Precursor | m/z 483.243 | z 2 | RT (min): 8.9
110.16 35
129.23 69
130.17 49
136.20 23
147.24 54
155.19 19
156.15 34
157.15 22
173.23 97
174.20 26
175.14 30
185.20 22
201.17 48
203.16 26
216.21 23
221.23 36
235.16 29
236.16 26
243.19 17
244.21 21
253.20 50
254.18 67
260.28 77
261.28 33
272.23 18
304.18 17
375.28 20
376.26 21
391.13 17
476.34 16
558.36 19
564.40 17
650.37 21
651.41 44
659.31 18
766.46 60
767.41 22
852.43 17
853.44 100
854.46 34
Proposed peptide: LSDSSTDLK
Estimated confidence: secure, 99%
Also possible: n/a
Modifications: none | Elemental formula: C39H68N10O18 | Explained intensity: 31% | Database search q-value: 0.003 | Species: Apis mellifera | Measured neutral mass: 964.471 Da | Cleavage: one end was not made by the enzyme | Residues the ladder does not order: none
Ion assignments: 129.23 (y(1)-18), 147.24 (y(1)), 173.23 (a(2)), 201.17 (b(2)), 243.19 (y(2)-17), 260.28 (y(2)), 375.28 (y(3)), 476.34 (y(4)), 650.37 (y(6)), 852.43 (y(8))

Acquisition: The sample under study is from Apis mellifera. The sample: material: hemocytes; extract: cell-surface tryptic shaving peptides. The peptides come from proteins digested with trypsin. Precursors were fragmented using HCD; instrument: Orbitrap Exploris 240. Low-resolution MS/MS; allow 0.5 m/z on fragment masses.